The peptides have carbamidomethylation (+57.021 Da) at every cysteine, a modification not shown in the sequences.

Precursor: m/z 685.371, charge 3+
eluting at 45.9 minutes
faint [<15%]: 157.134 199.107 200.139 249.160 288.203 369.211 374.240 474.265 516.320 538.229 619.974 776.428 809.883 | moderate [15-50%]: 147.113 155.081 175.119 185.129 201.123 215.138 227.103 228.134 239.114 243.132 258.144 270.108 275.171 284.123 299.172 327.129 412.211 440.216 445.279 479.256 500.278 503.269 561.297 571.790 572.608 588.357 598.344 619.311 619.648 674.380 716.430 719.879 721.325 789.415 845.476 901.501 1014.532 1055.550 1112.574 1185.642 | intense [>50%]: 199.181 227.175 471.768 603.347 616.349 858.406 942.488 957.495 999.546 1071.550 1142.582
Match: KCTIIPGDGIGPEISAAVQK [confident]
PTMs: only the fixed ones | Molecular formula: C89H152N24O29S | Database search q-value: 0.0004 | From protein: Isocitrate dehydrogenase [NAD] subunit, mitochondrial (PSYICH_LOCUS1869, A0A9P0CB02) | Residues: 55-74 | Protein's organism: Psylliodes chrysocephalus | Observed mass: 2053.091 Da | Stretches of unproven order: K1-I4, P6-G9
Matched peaks: y1 +K = 147.113, y2 +Q = 275.171, y3 +V = 374.240, y4 +A = 445.279, y5 +A = 516.320, y6 +S = 603.347, y7 +I = 716.430, y8 +E = 845.476, y9²⁺ +P = 471.768, y10 +G = 999.546, y10²⁺ = 500.278, y15²⁺ = 719.879, y16²⁺ +I = 776.428, b4 = 503.269, b5 +I = 616.349, b9 = 942.488, b10 +I = 1055.550, b11 +G = 1112.574, y2-NH3 = 258.144, b4-H2O²⁺ = 243.132, b5-H2O = 598.344, a5 = 588.357, internal GIG = 228.134, internal PGD = 270.108, internal GPE = 284.123, internal AVQ = 299.172, internal PGDG = 327.129, internal PGDGI = 440.216

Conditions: Sample: Psylliodes chrysocephalus. The sample: material: whole body, adult females (pool of 4). The proteins had been digested by trypsin. The measurements used Q Exactive as the mass spectrometer and HCD for fragmentation.